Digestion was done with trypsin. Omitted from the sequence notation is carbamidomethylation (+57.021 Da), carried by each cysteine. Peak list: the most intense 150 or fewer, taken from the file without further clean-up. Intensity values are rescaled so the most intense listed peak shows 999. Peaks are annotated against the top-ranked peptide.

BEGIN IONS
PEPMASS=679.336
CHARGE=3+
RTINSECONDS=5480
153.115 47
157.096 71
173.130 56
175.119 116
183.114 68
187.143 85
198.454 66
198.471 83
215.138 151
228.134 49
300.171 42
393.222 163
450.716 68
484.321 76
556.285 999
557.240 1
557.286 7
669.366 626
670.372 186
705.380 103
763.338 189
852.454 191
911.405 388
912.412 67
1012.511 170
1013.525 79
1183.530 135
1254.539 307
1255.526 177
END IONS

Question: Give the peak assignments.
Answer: 175.119 [y1 +R]; 393.222 [y3 +FA]; 556.285 [y4 +Y]; 669.366 [y5 +I]; 1012.511 [y8 +DDL]; 911.405 [b8]; 1254.539 [b11 +IDD]; 228.134 [int LN]; 557.286 [y4 M+1]; 670.372 [y5 M+1]; 912.412 [b8 M+1]

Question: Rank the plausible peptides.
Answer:
  APQLNEEEIDDLIYFAR	0.90

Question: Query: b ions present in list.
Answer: b8 and b11.

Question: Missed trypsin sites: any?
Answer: Zero.

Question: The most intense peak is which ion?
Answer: Ion y4 is the peak at m/z 556.285: the last 4 residues (YFAR), charge 1+.